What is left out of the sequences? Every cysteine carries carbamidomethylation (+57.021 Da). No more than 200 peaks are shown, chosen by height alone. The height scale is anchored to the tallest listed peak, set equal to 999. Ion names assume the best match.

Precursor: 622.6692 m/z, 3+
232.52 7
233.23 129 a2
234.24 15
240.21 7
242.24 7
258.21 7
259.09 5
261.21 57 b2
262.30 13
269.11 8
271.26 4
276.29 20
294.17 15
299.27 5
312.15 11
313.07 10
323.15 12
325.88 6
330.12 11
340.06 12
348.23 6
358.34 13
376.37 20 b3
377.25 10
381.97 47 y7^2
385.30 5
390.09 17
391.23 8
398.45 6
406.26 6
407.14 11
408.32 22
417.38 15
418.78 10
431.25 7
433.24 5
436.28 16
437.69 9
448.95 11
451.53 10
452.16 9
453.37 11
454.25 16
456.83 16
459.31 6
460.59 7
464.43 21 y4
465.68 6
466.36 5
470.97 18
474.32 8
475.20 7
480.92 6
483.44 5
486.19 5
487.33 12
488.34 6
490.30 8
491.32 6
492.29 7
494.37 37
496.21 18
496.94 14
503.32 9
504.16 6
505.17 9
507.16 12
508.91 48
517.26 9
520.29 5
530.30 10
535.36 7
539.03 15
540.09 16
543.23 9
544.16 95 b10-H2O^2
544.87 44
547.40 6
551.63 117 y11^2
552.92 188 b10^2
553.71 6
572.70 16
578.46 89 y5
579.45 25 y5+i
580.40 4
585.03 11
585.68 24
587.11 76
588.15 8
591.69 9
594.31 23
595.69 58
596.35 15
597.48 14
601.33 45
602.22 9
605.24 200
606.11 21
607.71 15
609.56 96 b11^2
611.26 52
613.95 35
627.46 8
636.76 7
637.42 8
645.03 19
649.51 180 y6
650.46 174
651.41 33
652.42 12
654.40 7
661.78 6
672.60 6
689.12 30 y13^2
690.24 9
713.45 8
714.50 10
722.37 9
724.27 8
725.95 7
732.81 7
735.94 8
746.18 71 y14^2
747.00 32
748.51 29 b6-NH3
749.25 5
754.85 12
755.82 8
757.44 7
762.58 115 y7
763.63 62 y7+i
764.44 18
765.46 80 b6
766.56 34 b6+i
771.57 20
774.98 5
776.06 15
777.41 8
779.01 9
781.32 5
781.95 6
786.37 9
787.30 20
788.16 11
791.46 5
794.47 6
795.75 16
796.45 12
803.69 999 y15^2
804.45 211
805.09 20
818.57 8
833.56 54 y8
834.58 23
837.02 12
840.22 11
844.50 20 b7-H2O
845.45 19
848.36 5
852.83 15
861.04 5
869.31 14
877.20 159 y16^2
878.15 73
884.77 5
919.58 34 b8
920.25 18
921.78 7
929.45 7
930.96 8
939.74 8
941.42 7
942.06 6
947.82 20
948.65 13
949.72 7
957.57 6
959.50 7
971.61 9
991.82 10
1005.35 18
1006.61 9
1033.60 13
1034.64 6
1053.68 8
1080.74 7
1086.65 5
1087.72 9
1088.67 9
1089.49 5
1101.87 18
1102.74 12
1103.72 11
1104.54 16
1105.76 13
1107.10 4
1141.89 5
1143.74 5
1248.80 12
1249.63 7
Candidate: IFDNKFPGNALANGLFK (near certain, 99%)
Calculated monoisotopic mass: 1864.9836 Da
Precursor mass error: +1.2 ppm
Bond coverage: 11 of 16
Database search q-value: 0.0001
Source protein: Uncharacterized protein (Tb03.27F10.650, Q57WW5)
Protein's organism: Trypanosoma brucei
Order taken from the database: K5-F6, P7-G8, G14-K17

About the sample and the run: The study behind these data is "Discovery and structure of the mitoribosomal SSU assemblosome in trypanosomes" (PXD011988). The sample was sourced from Trypanosoma brucei brucei TREU927. Reduction (TCEP), alkylation (iodoacetamide), Lys-C and trypsin digestion, Sep-Pak tC18 cleanup; LC-MS/MS on LTQ Orbitrap Elite, 120,000 resolution MS1, ion trap fragmentation. The sample: strain: TREU927; material: affinity-purified mitoribosomal small subunit assembly intermediate. The proteins had been digested by trypsin. Data acquired on LTQ Orbitrap Elite. Fragment m/z values are accurate only to about 0.5.